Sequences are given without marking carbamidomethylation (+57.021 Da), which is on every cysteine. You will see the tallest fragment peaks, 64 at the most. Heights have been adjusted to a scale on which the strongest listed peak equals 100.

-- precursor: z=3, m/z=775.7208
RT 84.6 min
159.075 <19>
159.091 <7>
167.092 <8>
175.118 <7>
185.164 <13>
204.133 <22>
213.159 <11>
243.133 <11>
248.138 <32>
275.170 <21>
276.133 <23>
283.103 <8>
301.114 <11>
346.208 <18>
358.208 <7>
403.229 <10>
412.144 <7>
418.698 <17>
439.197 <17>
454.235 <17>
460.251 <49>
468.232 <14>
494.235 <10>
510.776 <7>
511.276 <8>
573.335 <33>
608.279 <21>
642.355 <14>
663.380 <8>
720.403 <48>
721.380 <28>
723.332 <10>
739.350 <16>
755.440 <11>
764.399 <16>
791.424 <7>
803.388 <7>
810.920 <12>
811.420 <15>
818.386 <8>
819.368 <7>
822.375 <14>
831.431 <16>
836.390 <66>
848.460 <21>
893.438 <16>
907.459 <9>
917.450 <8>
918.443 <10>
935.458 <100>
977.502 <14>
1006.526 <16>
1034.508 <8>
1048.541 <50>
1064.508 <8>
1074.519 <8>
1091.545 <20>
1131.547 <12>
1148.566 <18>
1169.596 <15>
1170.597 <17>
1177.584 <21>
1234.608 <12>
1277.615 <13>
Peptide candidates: not identified
Observed mass: 2324.141 Da

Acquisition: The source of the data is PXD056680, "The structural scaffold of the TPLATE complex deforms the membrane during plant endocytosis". Taxonomy: Arabidopsis thaliana. Digested with trypsin.